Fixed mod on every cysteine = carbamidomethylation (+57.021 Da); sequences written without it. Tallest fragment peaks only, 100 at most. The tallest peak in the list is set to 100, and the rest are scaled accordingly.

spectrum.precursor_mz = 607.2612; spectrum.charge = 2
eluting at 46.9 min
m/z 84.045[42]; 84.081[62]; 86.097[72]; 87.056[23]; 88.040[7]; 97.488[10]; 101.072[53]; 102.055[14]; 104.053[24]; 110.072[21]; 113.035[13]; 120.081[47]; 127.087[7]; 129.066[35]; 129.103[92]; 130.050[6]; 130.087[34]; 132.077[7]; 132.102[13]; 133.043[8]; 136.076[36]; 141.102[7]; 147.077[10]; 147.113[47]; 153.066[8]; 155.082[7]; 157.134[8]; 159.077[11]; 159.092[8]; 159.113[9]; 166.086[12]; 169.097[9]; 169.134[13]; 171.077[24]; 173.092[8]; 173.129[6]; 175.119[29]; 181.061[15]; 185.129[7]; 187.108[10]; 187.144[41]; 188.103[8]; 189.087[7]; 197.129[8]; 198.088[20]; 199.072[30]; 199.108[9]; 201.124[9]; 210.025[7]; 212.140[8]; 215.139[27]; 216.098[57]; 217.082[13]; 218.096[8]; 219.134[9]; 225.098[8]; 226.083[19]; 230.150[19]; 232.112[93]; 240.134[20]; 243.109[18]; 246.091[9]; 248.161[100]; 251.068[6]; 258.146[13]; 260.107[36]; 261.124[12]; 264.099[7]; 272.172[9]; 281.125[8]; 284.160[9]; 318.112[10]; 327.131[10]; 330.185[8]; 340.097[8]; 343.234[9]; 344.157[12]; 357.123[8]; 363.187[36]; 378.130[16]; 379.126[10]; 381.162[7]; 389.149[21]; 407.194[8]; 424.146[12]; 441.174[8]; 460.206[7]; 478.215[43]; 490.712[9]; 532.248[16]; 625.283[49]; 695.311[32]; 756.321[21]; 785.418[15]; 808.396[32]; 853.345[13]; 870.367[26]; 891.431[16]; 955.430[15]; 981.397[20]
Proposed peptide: TNQNMFDDTK [0.99]
Modified residues: none
Elemental formula: C49H76N14O20S
Calculated mass: 1212.5081 Da
Precursor error: -0.2 ppm
Explained intensity: 46%
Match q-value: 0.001
Observed mass: 1212.508 Da
Matched peaks:
248.161 y2
129.103 y1-H2O
84.081 immonium K-NH3
216.098 b2
101.072 immonium Q
625.283 y5
147.113 y1
120.081 immonium F
478.215 y4
84.045 immonium Q-NH3
363.187 y3
130.087 y1-NH3
199.072 b2-NH3
870.367 y7
104.053 immonium M
87.056 immonium N
756.321 y6
198.088 b2-H2O
981.397 y8-NH3
230.150 y2-H2O
378.130 int(FDD)
853.345 y7-NH3
344.157 b3
327.131 b3-NH3
490.712 y8-H2O++
441.174 b4-NH3
188.103 a2
460.206 y4-H2O
88.040 immonium D

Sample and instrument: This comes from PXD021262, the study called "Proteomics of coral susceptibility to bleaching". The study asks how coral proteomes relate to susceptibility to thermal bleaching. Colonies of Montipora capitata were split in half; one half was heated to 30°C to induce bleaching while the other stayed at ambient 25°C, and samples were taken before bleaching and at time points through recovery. Conditions of this sample: organism: Montipora capitata; material: coral tissue and skeletal matrix. Enzymatic digestion was performed using trypsin. Which instrument and fragmentation? Q Exactive and HCD.